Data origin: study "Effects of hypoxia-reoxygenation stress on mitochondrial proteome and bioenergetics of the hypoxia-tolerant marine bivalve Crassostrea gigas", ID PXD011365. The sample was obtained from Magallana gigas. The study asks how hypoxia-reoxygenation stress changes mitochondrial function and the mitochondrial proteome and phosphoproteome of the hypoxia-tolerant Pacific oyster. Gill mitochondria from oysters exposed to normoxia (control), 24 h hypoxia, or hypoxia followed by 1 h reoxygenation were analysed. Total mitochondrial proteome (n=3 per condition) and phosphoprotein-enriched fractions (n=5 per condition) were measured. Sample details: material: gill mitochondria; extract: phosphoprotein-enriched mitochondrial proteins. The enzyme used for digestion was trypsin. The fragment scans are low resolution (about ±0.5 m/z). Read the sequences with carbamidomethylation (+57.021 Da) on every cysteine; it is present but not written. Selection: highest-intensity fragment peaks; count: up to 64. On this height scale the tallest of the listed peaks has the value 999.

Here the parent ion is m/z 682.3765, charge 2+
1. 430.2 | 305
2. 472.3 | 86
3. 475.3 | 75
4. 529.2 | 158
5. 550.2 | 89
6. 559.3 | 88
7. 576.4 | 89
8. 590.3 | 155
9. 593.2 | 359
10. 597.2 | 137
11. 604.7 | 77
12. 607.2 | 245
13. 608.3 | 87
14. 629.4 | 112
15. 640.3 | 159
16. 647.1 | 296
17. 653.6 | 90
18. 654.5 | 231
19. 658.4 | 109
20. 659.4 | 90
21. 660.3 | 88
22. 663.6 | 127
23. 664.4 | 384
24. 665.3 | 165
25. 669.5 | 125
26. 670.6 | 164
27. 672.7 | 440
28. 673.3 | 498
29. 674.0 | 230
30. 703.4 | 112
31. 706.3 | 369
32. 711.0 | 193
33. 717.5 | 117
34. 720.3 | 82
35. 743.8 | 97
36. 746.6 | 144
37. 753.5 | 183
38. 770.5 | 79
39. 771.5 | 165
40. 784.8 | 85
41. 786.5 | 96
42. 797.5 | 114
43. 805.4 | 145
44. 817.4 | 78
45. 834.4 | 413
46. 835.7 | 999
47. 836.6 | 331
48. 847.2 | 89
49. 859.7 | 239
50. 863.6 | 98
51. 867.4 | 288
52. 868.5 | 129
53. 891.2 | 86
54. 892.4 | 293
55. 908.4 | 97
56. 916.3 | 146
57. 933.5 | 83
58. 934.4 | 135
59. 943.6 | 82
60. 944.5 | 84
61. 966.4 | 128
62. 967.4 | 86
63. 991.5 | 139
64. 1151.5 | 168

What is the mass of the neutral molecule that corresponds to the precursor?
Result 1362.738 Da; calc: (m/z − 1.00728) × 2.

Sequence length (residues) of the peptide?
A total of 13 residues.

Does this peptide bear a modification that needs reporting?
Negative.

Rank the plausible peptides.
1. STAIVSVIYPEGK, 99%

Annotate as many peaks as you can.
430.2  y(4)
593.2  y(5)
706.3  y(6)
805.4  y(7)
892.4  y(8)
991.5  y(9)
472.3  b(5)
559.3  b(6)
658.4  b(7)
771.5  b(8)
934.4  b(9)
640.3  b(7)-18
673.3  parent-18(2+)

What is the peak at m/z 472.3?
Peak at m/z 472.3, assigned b(5): the first 5 residues (STAIV), charge 1+.

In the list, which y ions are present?
y4, y5, y6, y7, y8 and y9.

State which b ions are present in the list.
b5, b6, b7, b8 and b9.

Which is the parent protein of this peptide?
Ufm1-specific protease 2 (A0A8W8L371), residues 333 to 345; number of other genes with the same peptide: 3.